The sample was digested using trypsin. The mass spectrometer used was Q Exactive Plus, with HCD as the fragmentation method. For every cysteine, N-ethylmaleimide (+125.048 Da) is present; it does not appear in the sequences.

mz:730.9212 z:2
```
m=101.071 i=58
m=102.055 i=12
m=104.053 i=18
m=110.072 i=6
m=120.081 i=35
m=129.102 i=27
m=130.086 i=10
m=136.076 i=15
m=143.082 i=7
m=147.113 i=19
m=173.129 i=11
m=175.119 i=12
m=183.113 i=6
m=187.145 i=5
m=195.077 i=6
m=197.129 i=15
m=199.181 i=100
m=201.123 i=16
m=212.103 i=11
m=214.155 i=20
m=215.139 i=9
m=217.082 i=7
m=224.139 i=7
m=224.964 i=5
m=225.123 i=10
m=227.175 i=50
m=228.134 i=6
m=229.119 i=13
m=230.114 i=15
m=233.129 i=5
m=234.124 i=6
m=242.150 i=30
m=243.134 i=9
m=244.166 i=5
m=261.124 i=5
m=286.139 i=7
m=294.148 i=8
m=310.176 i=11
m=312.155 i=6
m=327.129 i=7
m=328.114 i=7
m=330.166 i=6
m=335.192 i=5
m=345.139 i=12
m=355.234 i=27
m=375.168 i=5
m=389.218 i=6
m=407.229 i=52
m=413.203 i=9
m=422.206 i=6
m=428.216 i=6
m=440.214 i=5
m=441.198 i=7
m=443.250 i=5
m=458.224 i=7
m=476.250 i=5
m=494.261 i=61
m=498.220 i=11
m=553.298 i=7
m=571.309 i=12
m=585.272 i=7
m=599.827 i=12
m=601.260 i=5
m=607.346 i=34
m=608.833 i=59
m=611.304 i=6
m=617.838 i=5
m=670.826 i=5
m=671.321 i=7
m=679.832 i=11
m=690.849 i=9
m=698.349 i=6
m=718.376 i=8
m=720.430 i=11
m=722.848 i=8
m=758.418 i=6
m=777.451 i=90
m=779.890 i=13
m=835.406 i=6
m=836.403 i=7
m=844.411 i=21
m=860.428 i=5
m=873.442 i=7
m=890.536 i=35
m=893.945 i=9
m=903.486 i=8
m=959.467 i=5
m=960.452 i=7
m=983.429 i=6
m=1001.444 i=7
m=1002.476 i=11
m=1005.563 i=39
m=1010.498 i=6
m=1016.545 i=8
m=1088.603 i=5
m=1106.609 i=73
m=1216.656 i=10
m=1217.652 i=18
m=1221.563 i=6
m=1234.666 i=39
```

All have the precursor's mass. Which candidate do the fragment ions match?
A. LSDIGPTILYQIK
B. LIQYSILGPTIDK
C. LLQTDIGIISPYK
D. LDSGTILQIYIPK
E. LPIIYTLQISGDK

Candidate C. Per candidate, the matched b and y ions number 2 for A, 6 for B, 15 for C, 3 for D and 1 for E.

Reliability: firm
Peak annotations:
y1 147.113
y2 310.176
y3 407.229
y4 494.261
y5 607.346
y6 720.430
y7 777.451
y8 890.536
y9 1005.563
y10 1106.609
y11 1234.666
y11++ 617.838
b2 227.175
b3 355.234
b5 571.309
y1-H2O 129.102
y1-NH3 130.086
y3-H2O 389.218
y4-H2O 476.250
y10-H2O 1088.603
y11-H2O 1216.656
y11-NH3 1217.652
y11-H2O++ 608.833
b5-H2O 553.298
a2 199.181
internal IS-CO 173.129
internal IS-H2O 183.113
internal IS 201.123
internal QT-H2O 212.103
internal LQ-CO 214.155
internal TD 217.082
internal DI 229.119
internal QT 230.114
internal PY-CO 233.129
internal LQ 242.150
internal PY 261.124
internal DIG 286.139
internal TDI-H2O 312.155
internal QTD-H2O 327.129
internal TDI 330.166
internal QTD 345.139
internal LQTD 458.224
immonium Q 101.071
immonium Y 136.076